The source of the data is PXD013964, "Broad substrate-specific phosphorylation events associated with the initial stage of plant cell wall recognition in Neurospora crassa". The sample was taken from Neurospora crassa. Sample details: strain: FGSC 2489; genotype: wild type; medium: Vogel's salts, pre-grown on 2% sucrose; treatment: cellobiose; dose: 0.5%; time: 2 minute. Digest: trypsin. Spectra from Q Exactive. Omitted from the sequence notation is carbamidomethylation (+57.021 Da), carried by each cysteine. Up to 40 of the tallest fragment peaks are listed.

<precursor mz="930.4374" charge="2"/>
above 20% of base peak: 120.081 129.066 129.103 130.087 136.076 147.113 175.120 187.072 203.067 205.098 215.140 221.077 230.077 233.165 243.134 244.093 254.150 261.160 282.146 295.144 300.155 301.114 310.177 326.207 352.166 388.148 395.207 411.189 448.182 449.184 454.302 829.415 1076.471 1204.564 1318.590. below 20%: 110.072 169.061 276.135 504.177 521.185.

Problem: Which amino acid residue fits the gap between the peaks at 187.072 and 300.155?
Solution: Peak-to-peak difference 113.083; matches leucine or isoleucine (L/I), residue mass 113.084.

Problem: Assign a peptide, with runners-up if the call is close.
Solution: EGIELNPYDRDTFYK (confidence 0.90)

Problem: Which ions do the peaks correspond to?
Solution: {"y1": 147.113, "y2": 310.177, "y6": 829.415, "y9": 1204.564, "y10": 1318.590, "b2": 187.072, "b3": 300.155, "y1-18": 129.103, "y1-17": 130.087, "b2-18": 169.061, "b3-18": 282.146, "b4-18": 411.189, "internal-IE-28": 215.140, "internal-IE": 243.134, "imm. F": 120.081, "imm. Y": 136.076}

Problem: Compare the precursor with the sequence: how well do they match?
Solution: With a calculated m/z of 930.4441, the error comes to -7.3 ppm.

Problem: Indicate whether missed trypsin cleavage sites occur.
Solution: Cleavage did not occur after R10; the total is 1.